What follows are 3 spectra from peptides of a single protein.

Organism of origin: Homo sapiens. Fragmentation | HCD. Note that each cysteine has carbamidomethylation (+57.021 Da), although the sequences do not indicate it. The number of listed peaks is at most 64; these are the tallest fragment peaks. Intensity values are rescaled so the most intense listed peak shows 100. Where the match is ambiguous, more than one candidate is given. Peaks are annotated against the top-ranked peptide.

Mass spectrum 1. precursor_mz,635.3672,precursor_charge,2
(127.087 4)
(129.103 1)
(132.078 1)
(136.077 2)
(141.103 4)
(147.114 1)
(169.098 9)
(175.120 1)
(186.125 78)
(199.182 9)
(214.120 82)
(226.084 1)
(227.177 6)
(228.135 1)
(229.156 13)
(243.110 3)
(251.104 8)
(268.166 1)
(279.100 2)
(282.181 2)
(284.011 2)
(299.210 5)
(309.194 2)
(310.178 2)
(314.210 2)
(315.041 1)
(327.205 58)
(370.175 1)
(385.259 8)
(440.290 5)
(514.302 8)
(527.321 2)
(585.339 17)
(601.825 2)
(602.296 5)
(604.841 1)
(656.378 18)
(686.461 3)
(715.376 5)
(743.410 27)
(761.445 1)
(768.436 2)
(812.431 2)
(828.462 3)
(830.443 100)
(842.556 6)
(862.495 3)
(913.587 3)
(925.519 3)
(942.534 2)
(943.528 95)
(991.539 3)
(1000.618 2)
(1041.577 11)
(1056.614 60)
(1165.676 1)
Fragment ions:
186.13,a2
199.18,internal II-CO
214.12,b2
227.18,internal II
229.16,y2
299.21,a3
309.19,b3-H2O
310.18,b3-NH3
314.21,internal IIS
327.21,b3
385.26,y3
440.29,b4
514.30,y4
527.32,b5
585.34,y5
656.38,y6
743.41,y7
812.43,y8-H2O
830.44,y8
925.52,y9-H2O
943.53,y9
1041.58,b10
1056.61,y10
ID: NVIISSAAERPL
Confidence: firm, 99%
Close rivals: none

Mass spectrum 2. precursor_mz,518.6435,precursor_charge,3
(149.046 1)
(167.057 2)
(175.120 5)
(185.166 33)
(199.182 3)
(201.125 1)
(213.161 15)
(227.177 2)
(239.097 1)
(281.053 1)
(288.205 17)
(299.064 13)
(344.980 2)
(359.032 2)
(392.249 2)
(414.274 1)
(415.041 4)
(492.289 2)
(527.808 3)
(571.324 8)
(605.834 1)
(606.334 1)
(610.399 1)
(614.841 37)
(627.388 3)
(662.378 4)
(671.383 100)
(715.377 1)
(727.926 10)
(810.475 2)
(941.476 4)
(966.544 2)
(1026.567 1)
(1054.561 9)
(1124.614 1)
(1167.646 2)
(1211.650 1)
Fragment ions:
175.12,y1
185.17,a2
199.18,internal II-CO
201.13,internal IS
213.16,b2
227.18,internal II
288.21,y2
392.25,y6++
492.29,y8++
527.81,y9++
571.32,y10++
605.83,y11-H2O++
606.33,y11-H2O++ isotope
614.84,y11++
627.39,y5
662.38,y12-H2O++
671.38,y12++
727.93,y13++
966.54,y8-NH3
1124.61,y10-NH3
1211.65,y11-NH3
ID: VIISSAAERPLEIR
Confidence: firm, 99%
Close rivals: none

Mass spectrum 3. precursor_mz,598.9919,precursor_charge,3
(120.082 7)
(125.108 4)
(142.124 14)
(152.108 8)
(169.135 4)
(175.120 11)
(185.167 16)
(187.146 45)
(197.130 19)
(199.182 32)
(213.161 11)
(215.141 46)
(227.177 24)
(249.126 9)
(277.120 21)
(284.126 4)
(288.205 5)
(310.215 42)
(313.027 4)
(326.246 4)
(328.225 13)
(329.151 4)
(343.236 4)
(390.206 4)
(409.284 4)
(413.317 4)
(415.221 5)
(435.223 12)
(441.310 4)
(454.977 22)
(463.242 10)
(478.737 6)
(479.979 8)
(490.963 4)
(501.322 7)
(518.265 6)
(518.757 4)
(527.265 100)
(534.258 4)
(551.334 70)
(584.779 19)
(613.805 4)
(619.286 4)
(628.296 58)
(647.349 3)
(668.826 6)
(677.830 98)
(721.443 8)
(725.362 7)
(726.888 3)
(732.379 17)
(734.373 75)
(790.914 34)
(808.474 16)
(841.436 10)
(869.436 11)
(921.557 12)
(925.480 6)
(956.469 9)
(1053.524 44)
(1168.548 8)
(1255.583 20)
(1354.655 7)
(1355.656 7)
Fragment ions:
187.15,a2
197.13,b2-H2O
199.18,internal II-CO
213.16,internal IV
215.14,b2
227.18,internal II
310.22,b3-H2O
326.25,internal IIV
328.23,b3
415.22,internal IVSD
435.22,y7++
441.31,b4
478.74,y8++
518.27,y9-H2O++
518.76,y9-NH3++
527.27,y9++
584.78,y10++
619.29,y11-H2O++
628.30,y11++
668.83,y12-H2O++
677.83,y12++
725.36,y13-H2O++
732.38,y6
734.37,y13++
790.91,y14++
841.44,y15++
869.44,y7
956.47,y8
1053.52,y9
1168.55,y10
1255.58,y11
1354.66,y12
1355.66,y12 isotope
ID: LTIIVSDPSHCNVLRA
Confidence: firm, 99%
Close rivals: none

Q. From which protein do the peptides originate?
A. Ribonuclease P protein subunit p30 (RPP30, P78346).

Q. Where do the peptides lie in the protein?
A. LTIIVSDPSHCNVLRA (77-92), NVIISSAAERPL (184-195), VIISSAAERPLEIR (185-198).

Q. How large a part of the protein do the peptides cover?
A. 12%, that is 31 of 268 residues.